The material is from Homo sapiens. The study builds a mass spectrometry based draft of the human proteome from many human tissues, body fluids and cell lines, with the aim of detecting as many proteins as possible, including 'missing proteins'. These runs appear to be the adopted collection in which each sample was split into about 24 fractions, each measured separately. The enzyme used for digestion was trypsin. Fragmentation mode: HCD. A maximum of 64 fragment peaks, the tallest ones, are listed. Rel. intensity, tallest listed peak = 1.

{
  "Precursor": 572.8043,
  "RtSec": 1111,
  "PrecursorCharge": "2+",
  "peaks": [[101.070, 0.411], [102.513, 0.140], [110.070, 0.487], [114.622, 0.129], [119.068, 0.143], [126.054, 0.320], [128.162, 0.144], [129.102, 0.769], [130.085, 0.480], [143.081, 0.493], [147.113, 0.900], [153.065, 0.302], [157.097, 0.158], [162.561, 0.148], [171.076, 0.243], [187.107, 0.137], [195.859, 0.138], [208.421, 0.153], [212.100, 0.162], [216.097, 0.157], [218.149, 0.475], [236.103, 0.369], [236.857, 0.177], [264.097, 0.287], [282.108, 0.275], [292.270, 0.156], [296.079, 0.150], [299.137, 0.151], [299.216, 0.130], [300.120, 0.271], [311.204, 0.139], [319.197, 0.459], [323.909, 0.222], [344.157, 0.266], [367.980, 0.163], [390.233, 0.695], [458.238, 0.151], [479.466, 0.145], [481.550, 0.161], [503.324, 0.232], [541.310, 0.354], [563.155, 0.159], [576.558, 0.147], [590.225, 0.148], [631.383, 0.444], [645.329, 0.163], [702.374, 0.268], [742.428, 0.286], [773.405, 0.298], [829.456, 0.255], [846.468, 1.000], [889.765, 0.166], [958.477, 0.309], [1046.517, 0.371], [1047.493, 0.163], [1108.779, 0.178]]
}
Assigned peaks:
mz,ion
101.070,imm. Q
129.102,y1-H2O
130.085,y1-NH3
143.081,a1
147.113,y1
171.076,b1
218.149,y2
282.108,b2-NH3
299.137,b2
319.197,y3
344.157,QSQ internal
390.233,y4
503.324,y5
631.383,y6
829.456,y8-NH3
846.468,y8
Interpretation: [Acetyl]-QQSQQIATAK, 99%
Mass error: +4.9 ppm | Matched intensity: 48% | Organism: Homo sapiens